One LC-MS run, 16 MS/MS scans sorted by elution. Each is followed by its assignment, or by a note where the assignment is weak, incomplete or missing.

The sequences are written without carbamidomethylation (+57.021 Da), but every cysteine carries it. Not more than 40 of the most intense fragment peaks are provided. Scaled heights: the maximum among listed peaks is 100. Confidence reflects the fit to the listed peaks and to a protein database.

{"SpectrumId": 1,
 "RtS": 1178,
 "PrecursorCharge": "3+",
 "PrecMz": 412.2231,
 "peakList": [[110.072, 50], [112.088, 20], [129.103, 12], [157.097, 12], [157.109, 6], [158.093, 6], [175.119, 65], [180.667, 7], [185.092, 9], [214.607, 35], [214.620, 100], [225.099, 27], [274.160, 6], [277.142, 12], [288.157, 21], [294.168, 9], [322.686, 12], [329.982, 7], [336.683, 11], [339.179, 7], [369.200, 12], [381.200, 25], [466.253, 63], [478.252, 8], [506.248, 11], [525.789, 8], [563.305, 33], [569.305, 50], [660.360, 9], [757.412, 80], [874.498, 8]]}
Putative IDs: {"PSHRPPPPGHR": "99%"}
Error: -0.4 ppm
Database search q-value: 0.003
Protein match: T-cell surface antigen CD2 (CD2, P06729)
Cleavage: one end was not made by the enzyme
Assigned peaks:
immonium H 110.072
immonium R-NH3 112.088
a2 157.097
y1-H2O 157.109
y1-NH3 158.093
y1 175.119
b2 185.092
internal SH 225.099
b5²⁺ 288.157
y2-H2O 294.168
b6²⁺ 336.683
y3 369.200
internal SHR 381.200
y4 466.253
b4 478.252
y9²⁺ 525.789
y5 563.305
y10²⁺ 569.305
y6 660.360
y7 757.412

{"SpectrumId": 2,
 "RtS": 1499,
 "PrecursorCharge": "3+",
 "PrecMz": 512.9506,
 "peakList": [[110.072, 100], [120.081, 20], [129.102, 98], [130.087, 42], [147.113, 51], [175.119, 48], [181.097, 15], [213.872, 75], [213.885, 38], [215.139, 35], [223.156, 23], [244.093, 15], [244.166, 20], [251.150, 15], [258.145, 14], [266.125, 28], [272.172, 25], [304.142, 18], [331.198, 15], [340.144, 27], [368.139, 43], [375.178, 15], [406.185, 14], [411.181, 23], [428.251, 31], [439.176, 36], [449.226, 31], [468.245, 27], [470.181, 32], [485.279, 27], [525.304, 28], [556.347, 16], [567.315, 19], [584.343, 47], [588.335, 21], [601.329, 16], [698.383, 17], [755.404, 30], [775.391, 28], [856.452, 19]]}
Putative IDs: {"KIENVPTGPN[Deamidated]NKPK": "50%", "KIENVPTGPNN[Deamidated]KPK": "40%"}
Assigned peaks under the best match:
y1-H2O 129.102
y1-NH3 130.087
y1 147.113
y2 244.166
b4-NH3 468.245
a5 556.347
b5-NH3 567.315
b5 584.343
y5 601.329
y6 698.383
y7 755.404
y8 856.452

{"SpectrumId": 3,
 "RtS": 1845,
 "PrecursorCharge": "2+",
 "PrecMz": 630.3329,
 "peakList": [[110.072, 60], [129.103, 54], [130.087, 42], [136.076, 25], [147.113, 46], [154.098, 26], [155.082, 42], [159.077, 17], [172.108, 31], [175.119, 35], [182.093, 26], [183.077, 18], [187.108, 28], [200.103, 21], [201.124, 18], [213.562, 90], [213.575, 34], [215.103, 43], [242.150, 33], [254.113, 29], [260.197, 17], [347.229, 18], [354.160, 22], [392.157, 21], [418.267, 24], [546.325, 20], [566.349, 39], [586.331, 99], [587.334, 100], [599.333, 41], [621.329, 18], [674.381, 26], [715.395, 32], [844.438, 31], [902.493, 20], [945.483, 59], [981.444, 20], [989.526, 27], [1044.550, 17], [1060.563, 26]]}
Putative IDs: {"QAASS[Formyl]LQQASLK": "85%"}
Error: -0.4 ppm
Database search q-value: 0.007
Protein match: Stress-70 protein, mitochondrial (HSPA9, P38646)
Assigned peaks:
y1-H2O 129.103
y1-NH3 130.087
y1 147.113
a2 172.108
b2-H2O 182.093
b2-NH3 183.077
b2 200.103
b3-NH3 254.113
y2 260.197
y3 347.229
y4 418.267
y5 546.325
precursor-H2O²⁺ 621.329
y6 674.381
y8 902.493
y9 989.526
y10 1060.563

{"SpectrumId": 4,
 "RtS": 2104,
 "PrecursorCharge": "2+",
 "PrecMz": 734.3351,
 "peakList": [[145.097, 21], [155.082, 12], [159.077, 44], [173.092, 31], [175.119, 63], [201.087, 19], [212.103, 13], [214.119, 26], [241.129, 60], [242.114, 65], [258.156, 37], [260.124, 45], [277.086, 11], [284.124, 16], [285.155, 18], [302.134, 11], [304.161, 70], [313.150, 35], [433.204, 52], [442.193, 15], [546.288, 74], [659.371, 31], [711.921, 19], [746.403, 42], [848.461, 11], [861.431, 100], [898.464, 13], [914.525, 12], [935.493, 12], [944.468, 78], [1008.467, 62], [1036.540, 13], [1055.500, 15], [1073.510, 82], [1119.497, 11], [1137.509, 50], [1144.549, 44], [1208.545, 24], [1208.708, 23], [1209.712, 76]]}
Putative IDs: {"TGTAEM[Oxidation]S[Formyl]SILEER": "85%"}
Error: -0.2 ppm
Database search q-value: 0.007
Protein match: ATP synthase F(1) complex subunit alpha, mitochondrial (ATP5F1A, P25705)
Assigned peaks:
internal TA-CO 145.097
internal TA-H2O 155.082
b2 159.077
internal TA 173.092
y1 175.119
internal AE 201.087
b3-H2O 242.114
b3 260.124
internal EM[Oxidation] 277.086
internal TAE-H2O 284.124
internal TAE 302.134
y2 304.161
b4-H2O 313.150
y3 433.204
b5-H2O 442.193
y4 546.288
y5 659.371
y6 746.403
y7 861.431
y8-CH4SO 944.468
y8 1008.467
y9-CH4SO 1073.510
y9-H2O 1119.497
y9 1137.509
y10-CH4SO 1144.549
y10 1208.545

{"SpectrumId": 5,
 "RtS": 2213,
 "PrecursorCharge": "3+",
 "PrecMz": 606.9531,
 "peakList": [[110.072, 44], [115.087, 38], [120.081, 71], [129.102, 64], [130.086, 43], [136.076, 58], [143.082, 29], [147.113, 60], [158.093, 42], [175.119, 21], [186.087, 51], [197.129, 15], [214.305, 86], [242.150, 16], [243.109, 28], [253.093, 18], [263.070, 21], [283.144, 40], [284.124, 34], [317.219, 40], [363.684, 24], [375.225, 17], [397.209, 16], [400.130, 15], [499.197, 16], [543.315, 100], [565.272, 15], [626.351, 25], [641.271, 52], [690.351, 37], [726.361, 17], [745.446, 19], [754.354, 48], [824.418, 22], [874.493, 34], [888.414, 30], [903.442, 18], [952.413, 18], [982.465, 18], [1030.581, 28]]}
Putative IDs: {"AAVM[Oxidation]HDILDM[Dioxidation]MPEGIK": "50%", "AAVM[Oxidation]HDILDMM[Dioxidation]PEGIK": "40%"}
Assigned peaks under the best match:
immonium H 110.072
a2 115.087
y1-H2O 129.102
y1-NH3 130.086
b2 143.082
y1 147.113
b3 242.150
internal PEG 284.124
y3 317.219
internal PEGI 397.209
internal M[Oxidation]HD 400.130
internal VM[Oxidation]HD 499.197
y5 543.315
b6 641.271
a7 726.361
b7 754.354
y8 952.413
b9 982.465

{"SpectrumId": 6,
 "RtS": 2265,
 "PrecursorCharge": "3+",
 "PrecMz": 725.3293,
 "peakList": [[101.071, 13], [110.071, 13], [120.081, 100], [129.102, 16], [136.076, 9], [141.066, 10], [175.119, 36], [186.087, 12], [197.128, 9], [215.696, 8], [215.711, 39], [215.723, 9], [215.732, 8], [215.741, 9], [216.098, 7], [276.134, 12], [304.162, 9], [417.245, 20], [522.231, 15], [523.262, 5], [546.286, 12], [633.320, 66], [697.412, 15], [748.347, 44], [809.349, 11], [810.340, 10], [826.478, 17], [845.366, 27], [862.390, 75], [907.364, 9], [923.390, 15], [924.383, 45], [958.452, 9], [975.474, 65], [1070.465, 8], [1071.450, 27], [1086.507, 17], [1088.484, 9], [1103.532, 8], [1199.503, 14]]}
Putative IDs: {"ANN[Deamidated]LHSGDNFQLNDSEIER": "60%", "ANNLHSGDN[Deamidated]FQLNDSEIER": "25%", "AN[Deamidated]NLHSGDNFQLNDSEIER": "10%"}
Protein match: Oxysterol-binding protein-related protein 8 (OSBPL8, Q9BZF1)
Assigned peaks under the best match:
immonium Q 101.071
immonium H 110.071
immonium F 120.081
y1 175.119
b2 186.087
b5²⁺ 276.134
y2 304.162
y3 417.245
y4 546.286
y5 633.320
y6 748.347
b8 810.340
y7-NH3 845.366
y7 862.390
b9 924.383
y8-NH3 958.452
y8 975.474
b10 1071.450
y9-NH3 1086.507
y9 1103.532
b11 1199.503

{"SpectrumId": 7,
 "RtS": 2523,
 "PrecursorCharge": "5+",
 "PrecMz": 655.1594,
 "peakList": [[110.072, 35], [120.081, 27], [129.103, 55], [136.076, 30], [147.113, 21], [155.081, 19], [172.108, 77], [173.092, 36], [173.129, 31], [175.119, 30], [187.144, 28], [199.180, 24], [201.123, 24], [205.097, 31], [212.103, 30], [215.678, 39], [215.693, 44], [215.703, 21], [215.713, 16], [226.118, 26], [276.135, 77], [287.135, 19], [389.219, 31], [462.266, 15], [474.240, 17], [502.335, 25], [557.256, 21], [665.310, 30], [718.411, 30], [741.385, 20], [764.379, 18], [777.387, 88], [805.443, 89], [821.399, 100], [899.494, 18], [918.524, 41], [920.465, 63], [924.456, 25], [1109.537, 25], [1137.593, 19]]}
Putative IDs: {"KDPLTNKAPEKPLHEVPSGNSLLSSETILR picked at isotope +1": "55%"}
Assigned peaks:
immonium H 110.072
y1 175.119
b2-H2O 226.118
y4 502.335
y6 718.411
y7 805.443
b16²⁺ 899.494
y8 918.524

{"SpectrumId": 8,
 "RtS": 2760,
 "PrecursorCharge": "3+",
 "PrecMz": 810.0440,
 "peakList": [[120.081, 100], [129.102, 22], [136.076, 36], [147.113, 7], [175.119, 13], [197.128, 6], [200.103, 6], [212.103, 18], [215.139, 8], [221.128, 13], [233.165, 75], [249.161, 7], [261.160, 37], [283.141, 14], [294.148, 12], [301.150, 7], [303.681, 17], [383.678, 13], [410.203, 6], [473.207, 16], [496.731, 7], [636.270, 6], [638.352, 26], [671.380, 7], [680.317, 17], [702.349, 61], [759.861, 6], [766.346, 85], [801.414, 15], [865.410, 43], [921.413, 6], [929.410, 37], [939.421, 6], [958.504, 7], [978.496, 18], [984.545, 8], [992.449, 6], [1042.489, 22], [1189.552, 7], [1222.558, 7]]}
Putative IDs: {"FISGSM[Oxidation]AGATAQTFIYPM[Dioxidation]EVMK": "25%", "FISGSM[Oxidation]AGATAQTFIYPMEVM[Dioxidation]K": "15%"}
Assigned peaks under the best match:
immonium F 120.081
y1-H2O 129.102
immonium Y 136.076
y1 147.113
internal AQ 200.103
a2 233.165
b2 261.160
internal TAQ-H2O 283.141
internal TAQ 301.150
y6²⁺ 383.678
y6 766.346
b10-H2O 921.413
y7 929.410
b10 939.421
b11-H2O 992.449
y8 1042.489
y9 1189.552
b13-NH3 1222.558

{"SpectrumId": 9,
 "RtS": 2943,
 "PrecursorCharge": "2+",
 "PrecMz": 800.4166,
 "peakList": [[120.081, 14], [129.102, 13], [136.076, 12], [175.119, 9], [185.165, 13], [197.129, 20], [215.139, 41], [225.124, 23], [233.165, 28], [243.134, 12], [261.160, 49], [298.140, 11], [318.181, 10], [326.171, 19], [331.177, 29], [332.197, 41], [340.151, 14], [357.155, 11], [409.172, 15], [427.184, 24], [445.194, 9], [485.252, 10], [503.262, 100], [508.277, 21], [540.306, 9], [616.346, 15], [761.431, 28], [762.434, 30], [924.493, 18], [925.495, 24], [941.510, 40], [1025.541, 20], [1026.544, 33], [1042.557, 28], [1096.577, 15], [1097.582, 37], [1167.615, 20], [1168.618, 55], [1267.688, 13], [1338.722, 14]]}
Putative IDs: {"ELDSITPEVLPGW[Oxidation]K": "25%", "ELDSITPEVLP[Oxidation]GWK": "15%"}
Assigned peaks under the best match:
y1-H2O 129.102
a2 215.139
b2-H2O 225.124
b2 243.134
internal PEV 326.171
y2-H2O 331.177
b3-H2O 340.151
internal PGW[Oxidation] 357.155
b4-H2O 427.184
b4 445.194
y4-H2O 485.252
y4 503.262
y5 616.346
y8 941.510
y9-NH3 1025.541
y9 1042.557
b10 1097.582

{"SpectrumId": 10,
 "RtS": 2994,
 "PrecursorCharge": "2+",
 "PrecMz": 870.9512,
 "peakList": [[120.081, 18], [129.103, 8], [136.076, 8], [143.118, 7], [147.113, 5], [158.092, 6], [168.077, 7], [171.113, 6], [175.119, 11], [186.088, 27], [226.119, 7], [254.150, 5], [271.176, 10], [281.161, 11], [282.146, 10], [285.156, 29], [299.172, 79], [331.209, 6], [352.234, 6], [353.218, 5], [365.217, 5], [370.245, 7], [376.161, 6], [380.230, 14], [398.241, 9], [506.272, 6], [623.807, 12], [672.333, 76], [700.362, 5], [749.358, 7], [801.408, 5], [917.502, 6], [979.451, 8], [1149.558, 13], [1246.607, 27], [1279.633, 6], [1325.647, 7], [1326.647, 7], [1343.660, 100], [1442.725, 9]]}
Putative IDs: {"QGIVPPGLTENELW[Dioxidation]R": "90%"}
Error: +2.1 ppm
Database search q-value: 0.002
Protein match: Sideroflexin-1 (SFXN1, Q9H9B4)
Assigned peaks:
internal GI-CO 143.118
a2 158.092
b2-H2O 168.077
internal GI 171.113
y1 175.119
b2 186.088
a3 271.176
b3-H2O 281.161
b3-NH3 282.146
b3 299.172
internal PPGL 365.217
a4 370.245
y2-NH3 376.161
b4-H2O 380.230
b4 398.241
y3 506.272
y10²⁺ 623.807
y11²⁺ 672.333
y5 749.358
y7 979.451
y9 1149.558
y10 1246.607
y11-H2O 1325.647
y11-H2O+i 1326.647
y11 1343.660
y12 1442.725

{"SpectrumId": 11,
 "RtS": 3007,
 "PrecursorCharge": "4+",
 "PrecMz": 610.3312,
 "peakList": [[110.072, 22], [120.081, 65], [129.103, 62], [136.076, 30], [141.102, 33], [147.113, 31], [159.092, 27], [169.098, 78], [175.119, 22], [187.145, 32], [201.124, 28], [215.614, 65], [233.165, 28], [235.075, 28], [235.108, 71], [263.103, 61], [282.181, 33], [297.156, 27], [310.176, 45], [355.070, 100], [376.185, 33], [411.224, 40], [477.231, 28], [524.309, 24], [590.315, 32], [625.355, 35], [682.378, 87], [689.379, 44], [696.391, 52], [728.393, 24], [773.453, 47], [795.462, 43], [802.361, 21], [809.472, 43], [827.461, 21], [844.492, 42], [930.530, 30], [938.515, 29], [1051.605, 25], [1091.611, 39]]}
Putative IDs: {"ISALQSAGVVVSM[Oxidation]SPAQLGTTIYK picked at isotope +1": "90%"}
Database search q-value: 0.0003
Protein match: Succinate--CoA ligase [ADP/GDP-forming] subunit alpha, mitochondrial (SUCLG1, P53597)
Assigned peaks:
y1-H2O 129.103
immonium Y 136.076
y1 147.113
b2 201.124
internal PAQ 297.156
y2 310.176
y4 524.309
y5 625.355
y6 682.378
b8 728.393
y7 795.462
b9 827.461
y10 1091.611

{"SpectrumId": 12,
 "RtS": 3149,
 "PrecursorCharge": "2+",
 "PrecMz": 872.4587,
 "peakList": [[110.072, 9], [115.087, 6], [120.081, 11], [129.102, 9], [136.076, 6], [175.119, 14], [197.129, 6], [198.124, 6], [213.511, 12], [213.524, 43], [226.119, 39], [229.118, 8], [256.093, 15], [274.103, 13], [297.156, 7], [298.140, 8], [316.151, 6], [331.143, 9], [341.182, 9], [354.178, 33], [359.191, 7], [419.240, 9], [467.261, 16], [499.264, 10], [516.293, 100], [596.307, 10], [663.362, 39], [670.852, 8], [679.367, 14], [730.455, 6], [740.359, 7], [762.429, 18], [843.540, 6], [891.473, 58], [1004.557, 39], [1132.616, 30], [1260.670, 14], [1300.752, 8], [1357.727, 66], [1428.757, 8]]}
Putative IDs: {"IN[Deamidated]SAPQQIEVFPPFR": "98%"}
Error: +2.1 ppm
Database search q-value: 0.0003
Protein match: Nuclear pore membrane glycoprotein 210 (NUP210, Q8TEM1)
Assigned peaks:
immonium F 120.081
y1 175.119
internal PQ-CO 198.124
internal PQ 226.119
b2 229.118
internal N[Deamidated]SA-H2O 256.093
internal N[Deamidated]SA 274.103
internal APQ 297.156
b3-H2O 298.140
b3 316.151
internal PQQ 354.178
y3 419.240
internal PQQI 467.261
y4-NH3 499.264
y4 516.293
internal PQQIE 596.307
y5 663.362
y11-NH3²⁺ 670.852
y11²⁺ 679.367
b7 740.359
y6 762.429
y7 891.473
y8 1004.557
y9 1132.616
y10 1260.670
y11 1357.727
y12 1428.757

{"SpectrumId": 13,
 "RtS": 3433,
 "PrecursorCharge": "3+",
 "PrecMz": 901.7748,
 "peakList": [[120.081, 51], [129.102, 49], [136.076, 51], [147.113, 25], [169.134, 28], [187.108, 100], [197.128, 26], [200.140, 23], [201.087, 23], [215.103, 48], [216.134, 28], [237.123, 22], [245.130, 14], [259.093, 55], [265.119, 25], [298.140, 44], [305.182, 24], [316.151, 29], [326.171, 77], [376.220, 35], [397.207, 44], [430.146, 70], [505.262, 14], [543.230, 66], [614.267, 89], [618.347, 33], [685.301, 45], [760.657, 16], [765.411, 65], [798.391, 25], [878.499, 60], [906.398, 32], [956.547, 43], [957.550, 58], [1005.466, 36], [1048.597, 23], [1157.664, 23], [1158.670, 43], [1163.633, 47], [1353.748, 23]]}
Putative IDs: {"DVTYEEAKQFAEEN[Deamidated]GLLFLEASAK": "90%"}
Error: +2.3 ppm
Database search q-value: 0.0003
Assigned peaks:
immonium F 120.081
y1-H2O 129.102
immonium Y 136.076
y1 147.113
a2 187.108
y2-H2O 200.140
b2 215.103
b3-H2O 298.140
y3 305.182
b3 316.151
y4 376.220
y5 505.262
y6 618.347
y7 765.411
y8 878.499
y10 1048.597
y11 1163.633

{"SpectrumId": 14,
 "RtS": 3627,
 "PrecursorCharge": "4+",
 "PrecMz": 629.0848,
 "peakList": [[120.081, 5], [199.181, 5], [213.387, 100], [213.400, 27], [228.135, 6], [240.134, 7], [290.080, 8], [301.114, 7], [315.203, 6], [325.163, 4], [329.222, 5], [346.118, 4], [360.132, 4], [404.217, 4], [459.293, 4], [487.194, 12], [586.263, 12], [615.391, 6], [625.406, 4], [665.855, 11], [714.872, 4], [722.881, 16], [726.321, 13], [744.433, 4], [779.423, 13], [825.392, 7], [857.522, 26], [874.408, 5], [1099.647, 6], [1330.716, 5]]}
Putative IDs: {"N[Deamidated]GQWVGTVLLNACEIIERPSKK": "70%", "N[Deamidated]GQWVGTVLLNACELIERPSKK": "30%"}
Assigned peaks under the best match:
internal LN 228.135
internal CE 290.080
b3 301.114
internal NAC 346.118
y4 459.293
b4 487.194
b5 586.263
y5 615.391
y11²⁺ 665.855
y12²⁺ 722.881
b7-H2O 726.321
y6 744.433
y13²⁺ 779.423
b8-H2O 825.392
y7 857.522
y9 1099.647
y11 1330.716

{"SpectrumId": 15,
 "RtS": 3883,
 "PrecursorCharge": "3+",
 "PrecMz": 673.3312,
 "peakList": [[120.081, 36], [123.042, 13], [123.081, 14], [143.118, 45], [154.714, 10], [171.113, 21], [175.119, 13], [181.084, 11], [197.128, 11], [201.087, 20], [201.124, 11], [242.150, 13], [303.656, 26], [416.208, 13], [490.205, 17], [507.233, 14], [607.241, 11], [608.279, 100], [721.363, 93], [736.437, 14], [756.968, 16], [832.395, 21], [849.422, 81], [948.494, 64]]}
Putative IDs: {"GLAEDIENEVVQITW[Dioxidation]NR": "90%"}
Error: -1.7 ppm
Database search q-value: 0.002
Assigned peaks:
a2 143.118
b2 171.113
y1 175.119
internal AE 201.087
b3 242.150
y6-H2O²⁺ 416.208
y3-NH3 490.205
y3 507.233
y4 608.279
y5 721.363
y6-NH3 832.395
y6 849.422
y7 948.494

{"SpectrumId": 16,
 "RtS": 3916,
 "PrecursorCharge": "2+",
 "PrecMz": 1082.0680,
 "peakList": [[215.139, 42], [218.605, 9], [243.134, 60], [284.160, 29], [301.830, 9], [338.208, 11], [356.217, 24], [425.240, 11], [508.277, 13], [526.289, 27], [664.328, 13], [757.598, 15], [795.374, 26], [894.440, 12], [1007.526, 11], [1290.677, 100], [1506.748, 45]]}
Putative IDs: {"ELLSTITDPSVIVMADW[Dioxidation]LK": "35%"}
Assigned peaks:
a2 215.139
b2 243.134
internal PSV 284.160
b3-H2O 338.208
b3 356.217
b4-H2O 425.240
b5-H2O 526.289
y5 664.328
y6 795.374
y7 894.440
y8 1007.526
y11 1290.677
y13 1506.748

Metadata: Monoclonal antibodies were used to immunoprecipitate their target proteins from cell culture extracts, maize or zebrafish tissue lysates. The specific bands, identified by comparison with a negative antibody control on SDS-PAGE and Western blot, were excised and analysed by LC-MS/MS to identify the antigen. Sample conditions: material: SDS-PAGE gel band of immunoprecipitate; treatment: immunoprecipitation with monoclonal antibody; extract: antibody pull-down, in-gel digest. Enzyme: trypsin. Peptide fragmentation: HCD.